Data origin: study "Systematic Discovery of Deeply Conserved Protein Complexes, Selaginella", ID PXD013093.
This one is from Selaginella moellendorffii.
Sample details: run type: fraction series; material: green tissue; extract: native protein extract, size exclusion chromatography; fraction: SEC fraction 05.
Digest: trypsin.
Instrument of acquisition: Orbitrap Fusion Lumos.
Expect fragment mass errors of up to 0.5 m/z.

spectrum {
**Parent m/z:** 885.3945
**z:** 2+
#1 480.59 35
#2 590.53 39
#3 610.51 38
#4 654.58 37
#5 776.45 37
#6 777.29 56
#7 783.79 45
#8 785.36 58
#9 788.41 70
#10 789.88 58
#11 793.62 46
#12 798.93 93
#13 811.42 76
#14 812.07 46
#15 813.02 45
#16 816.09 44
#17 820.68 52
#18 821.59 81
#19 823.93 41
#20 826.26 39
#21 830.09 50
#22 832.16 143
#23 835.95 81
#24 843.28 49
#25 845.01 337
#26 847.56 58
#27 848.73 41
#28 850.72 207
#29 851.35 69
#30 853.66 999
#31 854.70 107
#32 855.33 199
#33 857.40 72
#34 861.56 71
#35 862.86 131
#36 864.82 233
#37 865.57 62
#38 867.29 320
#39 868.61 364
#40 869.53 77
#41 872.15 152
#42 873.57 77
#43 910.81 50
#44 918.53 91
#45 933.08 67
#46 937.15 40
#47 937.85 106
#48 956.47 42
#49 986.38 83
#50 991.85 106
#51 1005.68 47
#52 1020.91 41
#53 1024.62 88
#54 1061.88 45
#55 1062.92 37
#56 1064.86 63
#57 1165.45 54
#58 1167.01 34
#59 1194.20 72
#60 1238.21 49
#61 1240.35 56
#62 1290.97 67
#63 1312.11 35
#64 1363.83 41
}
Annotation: 590.53 -> y(5)
Likeliest peptide: M(ox)NAM(ox)NNASENASDLKK
Confidence: highly likely
Other possibilities: none
Modified residues: oxidation on M1 and oxidation on M4
Molecular formula: C68H116N22O29S2
Monoisotopic mass: 1768.7720 Da
Cleavages seen: 1 of 15
Precursor neutral mass: 1768.774 Da
Order not fixed by the main ion series: M1-A11, S12-K16